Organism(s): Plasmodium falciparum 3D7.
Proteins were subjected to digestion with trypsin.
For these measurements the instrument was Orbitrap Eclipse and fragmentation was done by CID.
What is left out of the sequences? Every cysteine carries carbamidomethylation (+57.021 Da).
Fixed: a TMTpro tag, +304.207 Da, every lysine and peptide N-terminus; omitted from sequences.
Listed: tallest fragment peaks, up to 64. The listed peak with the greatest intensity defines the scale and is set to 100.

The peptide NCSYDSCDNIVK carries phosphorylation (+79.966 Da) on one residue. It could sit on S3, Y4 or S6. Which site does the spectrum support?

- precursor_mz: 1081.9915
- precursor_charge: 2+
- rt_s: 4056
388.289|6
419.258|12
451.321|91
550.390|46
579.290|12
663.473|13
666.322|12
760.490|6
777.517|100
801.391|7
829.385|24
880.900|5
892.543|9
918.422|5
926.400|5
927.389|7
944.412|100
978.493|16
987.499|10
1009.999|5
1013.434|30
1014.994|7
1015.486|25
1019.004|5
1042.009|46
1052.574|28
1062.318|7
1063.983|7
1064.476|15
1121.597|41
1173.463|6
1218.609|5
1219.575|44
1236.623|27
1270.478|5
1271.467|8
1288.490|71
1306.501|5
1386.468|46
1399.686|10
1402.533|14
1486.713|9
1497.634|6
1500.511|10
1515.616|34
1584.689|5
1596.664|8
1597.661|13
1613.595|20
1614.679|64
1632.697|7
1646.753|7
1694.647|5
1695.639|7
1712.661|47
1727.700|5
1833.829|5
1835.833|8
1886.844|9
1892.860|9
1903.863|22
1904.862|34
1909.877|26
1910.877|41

Localized to S6: NCSYDS(ph)CDNIVK. Supporting ion data: b4 at 829.385, b5 at 944.412 and y7 at 1219.575. Fit: S6, not Y4. Compatible with b4 at 829.385, b5 at 944.412 and y7 at 1219.575: S6. Not compatible: S3.

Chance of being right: 99%
Fragment assignments: 419.258 b1, 451.321 y1, 550.390 y2, 579.290 b2, 663.473 y3, 666.322 b3, 760.490 y4-NH3, 777.517 y4, 801.391 a4, 829.385 b4, 892.543 y5, 926.400 b5-H2O, 927.389 b5-NH3, 944.412 b5, 1013.434 b6-H3PO4, 1052.574 y6, 1121.597 y7-H3PO4, 1173.463 b7-H3PO4, 1219.575 y7, 1236.623 y8-H3PO4, 1288.490 b8-H3PO4, 1386.468 b8, 1399.686 y9-H3PO4, 1402.533 b9-H3PO4, 1486.713 y10-H3PO4, 1500.511 b9, 1515.616 b10-H3PO4, 1584.689 y10, 1613.595 b10, 1614.679 b11-H3PO4, 1646.753 y11-H3PO4, 1694.647 b11-H2O, 1695.639 b11-NH3, 1712.661 b11, 1727.700 y11-NH3